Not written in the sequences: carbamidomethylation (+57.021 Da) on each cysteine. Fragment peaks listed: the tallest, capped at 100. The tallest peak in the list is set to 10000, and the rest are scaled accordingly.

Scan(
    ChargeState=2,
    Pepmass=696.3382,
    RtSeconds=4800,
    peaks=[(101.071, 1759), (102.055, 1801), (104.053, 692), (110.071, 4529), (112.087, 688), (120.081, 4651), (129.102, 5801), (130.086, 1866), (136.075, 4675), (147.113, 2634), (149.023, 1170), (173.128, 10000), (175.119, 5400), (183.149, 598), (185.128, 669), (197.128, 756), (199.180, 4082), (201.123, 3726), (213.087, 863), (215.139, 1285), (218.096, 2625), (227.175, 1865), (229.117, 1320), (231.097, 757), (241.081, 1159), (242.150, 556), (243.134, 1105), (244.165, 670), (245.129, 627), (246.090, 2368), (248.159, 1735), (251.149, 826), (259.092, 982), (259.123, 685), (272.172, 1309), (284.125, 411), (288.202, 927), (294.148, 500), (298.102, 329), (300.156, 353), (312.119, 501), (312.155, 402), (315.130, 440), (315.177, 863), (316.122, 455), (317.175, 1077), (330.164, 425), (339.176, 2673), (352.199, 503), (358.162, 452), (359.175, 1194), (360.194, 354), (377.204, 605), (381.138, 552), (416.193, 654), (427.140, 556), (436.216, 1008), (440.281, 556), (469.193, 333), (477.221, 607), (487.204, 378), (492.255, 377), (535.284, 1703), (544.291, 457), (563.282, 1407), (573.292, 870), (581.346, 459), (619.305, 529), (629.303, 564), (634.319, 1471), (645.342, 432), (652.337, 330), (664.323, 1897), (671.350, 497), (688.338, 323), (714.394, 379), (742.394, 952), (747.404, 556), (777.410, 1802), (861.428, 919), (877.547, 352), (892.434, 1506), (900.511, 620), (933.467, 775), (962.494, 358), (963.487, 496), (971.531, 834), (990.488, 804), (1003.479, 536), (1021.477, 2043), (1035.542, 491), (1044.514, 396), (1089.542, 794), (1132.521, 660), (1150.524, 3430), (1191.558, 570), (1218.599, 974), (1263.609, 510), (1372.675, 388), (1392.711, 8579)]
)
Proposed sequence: TVEEADIAWETK - 0.99
Modifications: none; Chemical formula: C61H94N14O23; Monoisotopic mass: 1390.6616 Da; Explained intensity: 25%; Measured neutral mass: 1390.662 Da; Order taken from the database: T1-V2, A5-D6
Fragment assignments:
ion	m/z
imm(E)	102.055
y1-H2O	129.102
y1-NH3	130.086
y1	147.113
a2	173.128
b2	201.123
y2	248.159
b3-H2O	312.155
b3	330.164
y3	377.204
y4	563.282
y5	634.319
y6	747.404
y8	933.467
y10	1191.558

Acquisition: The biological material was derived from Schistosoma mansoni. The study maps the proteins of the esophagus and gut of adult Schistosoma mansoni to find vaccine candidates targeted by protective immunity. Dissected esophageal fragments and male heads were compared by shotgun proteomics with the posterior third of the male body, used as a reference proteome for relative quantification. The sample: material: male posterior third (back end); time: adult, 45 days after mouse infection; sex: male. The enzyme used for digestion was trypsin.